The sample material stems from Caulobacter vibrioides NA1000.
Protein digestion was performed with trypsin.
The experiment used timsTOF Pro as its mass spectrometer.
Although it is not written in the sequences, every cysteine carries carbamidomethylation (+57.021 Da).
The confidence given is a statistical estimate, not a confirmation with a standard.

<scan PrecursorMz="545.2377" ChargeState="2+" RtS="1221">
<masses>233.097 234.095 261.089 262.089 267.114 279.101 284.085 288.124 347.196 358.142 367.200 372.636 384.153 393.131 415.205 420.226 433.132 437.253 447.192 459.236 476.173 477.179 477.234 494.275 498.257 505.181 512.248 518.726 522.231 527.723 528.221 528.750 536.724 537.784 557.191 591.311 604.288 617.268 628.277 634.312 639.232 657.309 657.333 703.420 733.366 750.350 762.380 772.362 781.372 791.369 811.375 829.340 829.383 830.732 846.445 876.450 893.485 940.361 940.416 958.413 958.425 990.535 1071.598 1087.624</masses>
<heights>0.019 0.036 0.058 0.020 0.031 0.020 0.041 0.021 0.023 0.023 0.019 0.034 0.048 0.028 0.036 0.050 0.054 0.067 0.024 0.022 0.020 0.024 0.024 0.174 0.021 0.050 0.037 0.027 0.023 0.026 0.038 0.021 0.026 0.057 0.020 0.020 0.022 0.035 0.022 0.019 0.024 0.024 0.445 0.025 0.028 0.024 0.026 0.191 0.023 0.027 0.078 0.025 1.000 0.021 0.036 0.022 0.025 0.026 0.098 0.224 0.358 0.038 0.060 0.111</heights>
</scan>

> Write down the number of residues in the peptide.
9 amino acid residues.

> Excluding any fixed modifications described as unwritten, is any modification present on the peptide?
No, none to report.

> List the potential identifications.
MEGDYGYVR
Confidence in the match: 0.99

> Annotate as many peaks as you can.
m/z 233.097: a2+
m/z 261.089: b2+
m/z 384.153: internal YGY
m/z 420.226: y3-NH3+
m/z 433.132: b4+
m/z 437.253: y3+
m/z 494.275: y4+
m/z 536.724: precursor-NH3++
m/z 657.333: y5+
m/z 772.362: y6+
m/z 811.375: y7-H2O+
m/z 829.383: y7+
m/z 940.416: y8-H2O+
m/z 958.425: y8+

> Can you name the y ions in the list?
y3, y4, y5, y6, y7 and y8.